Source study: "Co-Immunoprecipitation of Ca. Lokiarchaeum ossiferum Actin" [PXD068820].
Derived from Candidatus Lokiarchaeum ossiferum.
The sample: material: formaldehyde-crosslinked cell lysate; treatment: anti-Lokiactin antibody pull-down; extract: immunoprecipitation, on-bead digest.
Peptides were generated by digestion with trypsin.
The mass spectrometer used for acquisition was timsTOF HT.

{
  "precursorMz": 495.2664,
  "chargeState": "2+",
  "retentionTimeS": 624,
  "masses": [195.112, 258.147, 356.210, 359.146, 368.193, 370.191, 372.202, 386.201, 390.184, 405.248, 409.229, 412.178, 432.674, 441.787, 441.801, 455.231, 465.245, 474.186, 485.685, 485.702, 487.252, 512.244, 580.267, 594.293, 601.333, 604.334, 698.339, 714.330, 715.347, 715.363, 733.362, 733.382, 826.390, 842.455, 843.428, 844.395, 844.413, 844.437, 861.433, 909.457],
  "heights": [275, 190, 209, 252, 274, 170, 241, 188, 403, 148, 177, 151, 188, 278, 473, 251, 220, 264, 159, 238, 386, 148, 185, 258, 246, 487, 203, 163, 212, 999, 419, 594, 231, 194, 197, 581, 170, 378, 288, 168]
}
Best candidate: KQETIDQK
Reliability: 98%
Molecular formula: C41H72N12O16 | Calculated mass: 988.5189 Da | Error: -0.7 ppm | Matched intensity: 37% | Backbone bonds with an ion: 6 of 7 | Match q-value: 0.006 | Protein match: Uncharacterized protein (NEF87_003829, A0ABY6HVL2) | Protein's organism: Candidatus Lokiarchaeum | Observed mass: 988.518 Da | Residues whose order the peaks leave open: I5-D6
Explained peaks: 604.334 y5, 733.382 y6, 861.433 y7, 386.201 b3, 487.252 b4, 715.363 b6, 843.428 b7, 258.147 y2-NH3, 844.413 y7-NH3, 368.193 b3-H2O, 698.339 b6-NH3, 826.390 b7-NH3